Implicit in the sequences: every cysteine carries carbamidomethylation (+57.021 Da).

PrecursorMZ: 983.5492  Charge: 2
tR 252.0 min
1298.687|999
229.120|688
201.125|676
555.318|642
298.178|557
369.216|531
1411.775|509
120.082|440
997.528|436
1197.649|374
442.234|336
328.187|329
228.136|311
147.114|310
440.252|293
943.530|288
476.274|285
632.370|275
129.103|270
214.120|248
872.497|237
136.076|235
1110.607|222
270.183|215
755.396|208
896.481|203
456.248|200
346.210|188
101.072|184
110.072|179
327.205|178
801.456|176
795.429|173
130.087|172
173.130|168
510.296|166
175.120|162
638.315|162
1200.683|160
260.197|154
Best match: DLVNLITSLTTYGVSELK (confidence 99%)
Chemical formula: C88H148N20O30; Monoisotopic mass: 1965.0670 Da; Error: +8.6 ppm; Intensity explained: 64%; Bond coverage: 14 of 17; From protein: WD repeat and FYVE domain-containing protein 3 (WDFY3, Q8IZQ1); Protein positions: 334-351; Precursor neutral mass: 1965.084 Da; Residues the ladder does not order: D1-L2, G13-V14, S15-E16
Matched peaks: {"y1-H2O+": 129.103, "y1-NH3+": 130.087, "immonium Y": 136.076, "y1+": 147.114, "a2+": 201.125, "VN internal": 214.120, "NL internal": 228.136, "b2+": 229.120, "y2+": 260.197, "LVN internal": 327.205, "b3+": 328.187, "b4+": 442.234, "y4+": 476.274, "b5+": 555.318, "y6+": 632.370, "y7+": 795.429, "y8+": 896.481, "y9+": 997.528, "y10+": 1110.607, "y11+": 1197.649, "y12+": 1298.687, "y13+": 1411.775}

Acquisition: The origin of the sample is Homo sapiens. Conditions of this sample: material: cell line; strain: IOSE397. The digest was prepared with trypsin. Method used for fragmentation: HCD.